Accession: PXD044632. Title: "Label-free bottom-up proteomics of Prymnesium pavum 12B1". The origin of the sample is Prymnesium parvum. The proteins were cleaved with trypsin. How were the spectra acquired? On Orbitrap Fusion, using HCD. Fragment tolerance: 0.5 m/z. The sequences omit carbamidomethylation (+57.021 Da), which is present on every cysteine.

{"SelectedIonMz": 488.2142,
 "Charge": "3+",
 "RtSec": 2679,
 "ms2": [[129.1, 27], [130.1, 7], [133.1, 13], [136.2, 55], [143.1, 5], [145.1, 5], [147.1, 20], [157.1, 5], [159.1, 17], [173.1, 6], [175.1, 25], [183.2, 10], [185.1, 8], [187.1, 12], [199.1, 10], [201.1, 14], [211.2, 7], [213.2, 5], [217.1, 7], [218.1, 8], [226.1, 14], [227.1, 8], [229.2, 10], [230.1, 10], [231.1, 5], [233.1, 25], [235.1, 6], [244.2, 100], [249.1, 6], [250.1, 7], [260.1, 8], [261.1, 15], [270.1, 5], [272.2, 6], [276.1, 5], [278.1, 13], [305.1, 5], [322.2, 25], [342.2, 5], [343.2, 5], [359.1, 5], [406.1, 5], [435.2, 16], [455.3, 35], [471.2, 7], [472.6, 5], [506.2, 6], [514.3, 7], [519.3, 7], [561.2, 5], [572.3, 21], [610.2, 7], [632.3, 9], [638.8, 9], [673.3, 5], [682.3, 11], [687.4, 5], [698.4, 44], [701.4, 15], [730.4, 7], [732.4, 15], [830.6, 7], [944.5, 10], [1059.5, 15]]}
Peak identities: 175.1: y1 | 322.2: y2 | 435.2: y3 | 218.1: y3++ | 572.3: y4 | 701.4: y5 | 830.6: y6 | 944.5: y7 | 1059.5: y8 | 610.2: y9++ | 638.8: y10++ | 682.3: y11++ | 455.3: y11+++ | 187.1: b2 | 244.2: b3 | 519.3: b5 | 305.1: y2-NH3 | 226.1: b3-H2O | 159.1: a2
Candidates, best first:
- VSGCDNEEHLFR, 0.99
Monoisotopic mass: 1461.6307 Da; Mass error: -6.8 ppm; Matched intensity: 43%; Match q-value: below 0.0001; Protein: CHK kinase-like domain-containing protein (AB1Y20_002776, A0AB34JC41); Residues: 234-245; Protein's organism: Prymnesium parvum; Measured neutral mass: 1461.621 Da